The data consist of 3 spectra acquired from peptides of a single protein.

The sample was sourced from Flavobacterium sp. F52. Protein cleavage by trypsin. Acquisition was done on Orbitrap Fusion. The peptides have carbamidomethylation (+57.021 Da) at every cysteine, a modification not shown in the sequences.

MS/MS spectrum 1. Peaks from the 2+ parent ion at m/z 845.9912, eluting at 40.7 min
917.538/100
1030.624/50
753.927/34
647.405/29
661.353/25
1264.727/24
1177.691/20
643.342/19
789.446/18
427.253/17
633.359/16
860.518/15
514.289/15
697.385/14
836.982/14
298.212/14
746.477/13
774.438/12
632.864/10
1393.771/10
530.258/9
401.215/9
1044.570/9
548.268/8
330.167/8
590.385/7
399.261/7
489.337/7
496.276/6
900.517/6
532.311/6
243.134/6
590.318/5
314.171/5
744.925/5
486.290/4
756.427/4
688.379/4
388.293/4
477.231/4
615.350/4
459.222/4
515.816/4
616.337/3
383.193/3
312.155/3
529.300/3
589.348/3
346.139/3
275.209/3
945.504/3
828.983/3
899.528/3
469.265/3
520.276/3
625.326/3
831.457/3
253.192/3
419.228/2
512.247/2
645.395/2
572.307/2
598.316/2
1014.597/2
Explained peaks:
y2 275.209
y3 388.293
y4 489.337
y5 590.385
y6 647.405
y7 746.477
y8 860.518
y9 917.538
y10 1030.624
y10 2+ 515.816
y11 1177.691
y11 2+ 589.348
y12 1264.727
y12 2+ 632.864
y13 1393.771
y13 2+ 697.385
y14 2+ 753.927
y15 2+ 789.446
b3 298.212
b4 427.253
b5 514.289
b6 661.353
b7 774.438
b8 831.457
b9 945.504
b10 1044.570
y9-H2O 899.528
y9-NH3 900.517
y13-H2O 2+ 688.379
y14-H2O 2+ 744.925
b5-H2O 496.276
b6-H2O 643.342
b7-H2O 756.427
a4 399.261
a5 486.290
a6 633.359
parent-H2O 2+ 836.982
internal-LE 243.134
internal-LES-H2O 312.155
internal-ALE 314.171
internal-LES 330.167
internal-LESF 477.231
Proposed sequence: LALESFLGNVGTTLKK
Reliability: 0.99
Next best: none close

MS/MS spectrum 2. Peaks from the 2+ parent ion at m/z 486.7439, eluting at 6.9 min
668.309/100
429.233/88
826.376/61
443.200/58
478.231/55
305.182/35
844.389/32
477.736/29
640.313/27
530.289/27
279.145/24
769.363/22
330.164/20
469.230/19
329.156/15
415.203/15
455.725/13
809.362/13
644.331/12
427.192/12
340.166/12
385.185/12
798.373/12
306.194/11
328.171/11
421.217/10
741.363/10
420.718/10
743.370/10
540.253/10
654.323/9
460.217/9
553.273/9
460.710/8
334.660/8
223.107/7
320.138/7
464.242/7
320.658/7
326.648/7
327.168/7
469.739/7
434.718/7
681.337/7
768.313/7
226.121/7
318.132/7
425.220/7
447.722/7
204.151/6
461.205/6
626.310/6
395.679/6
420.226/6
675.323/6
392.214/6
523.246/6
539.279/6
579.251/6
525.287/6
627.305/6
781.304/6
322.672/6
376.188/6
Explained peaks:
y3 305.182
y5 530.289
y6 644.331
y6 2+ 322.672
y8 2+ 429.233
b3 329.156
b4 443.200
b5 540.253
b6 668.309
b6 2+ 334.660
b7 769.363
b7 2+ 385.185
b8 826.376
y6-NH3 627.305
y7-NH3 2+ 392.214
y8-H2O 2+ 420.226
y8-NH3 2+ 420.718
b8-NH3 809.362
a4 415.203
a6 640.313
a7 741.363
parent-H2O 2+ 477.736
parent-NH3 2+ 478.231
internal-PQ 226.121
internal-PQT 327.168
internal-GRN 328.171
y8-NH3 2+ 13C 421.217
Proposed sequence: DGRNPQTGK
Reliability: 0.99
Next best: none close

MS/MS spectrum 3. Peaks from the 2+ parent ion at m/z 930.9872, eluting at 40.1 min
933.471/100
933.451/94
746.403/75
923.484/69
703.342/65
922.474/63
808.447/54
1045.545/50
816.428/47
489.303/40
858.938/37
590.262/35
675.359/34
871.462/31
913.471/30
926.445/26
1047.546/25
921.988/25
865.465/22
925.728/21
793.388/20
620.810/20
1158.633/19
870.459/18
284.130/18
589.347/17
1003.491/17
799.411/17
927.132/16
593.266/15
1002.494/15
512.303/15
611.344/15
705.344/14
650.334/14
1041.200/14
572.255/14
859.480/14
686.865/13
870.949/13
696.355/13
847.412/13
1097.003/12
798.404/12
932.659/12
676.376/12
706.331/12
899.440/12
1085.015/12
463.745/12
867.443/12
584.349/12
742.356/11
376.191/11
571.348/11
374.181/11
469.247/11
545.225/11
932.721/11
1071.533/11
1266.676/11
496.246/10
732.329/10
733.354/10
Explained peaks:
y5 489.303
y7 675.359
y8 746.403
y9 859.480
y11 1045.545
y12 1158.633
y16 2+ 808.447
y17 2+ 865.465
b3 374.181
b5 590.262
b6 703.342
b7 816.428
b9 1002.494
b5-H2O 572.255
b7-H2O 798.404
b7-NH3 799.411
b12-NH3 2+ 620.810
b15-NH3 2+ 742.356
parent-H2O 2+ 921.988
parent-NH3 2+ 922.474
b9 13C 1003.491
Proposed sequence: MNKSELIDAIAADAGITK
Reliability: 0.99
Next best: none close

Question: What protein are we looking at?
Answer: DNA-binding protein HU-beta (hupB, A0A1G5JGU9, Flavobacterium anhuiense).

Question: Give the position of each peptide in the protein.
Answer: MNKSELIDAIAADAGITK (1-18), LALESFLGNVGTTLKK (23-38), DGRNPQTGK (59-67).

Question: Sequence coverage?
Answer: A total of 43 of 90 residues (48%).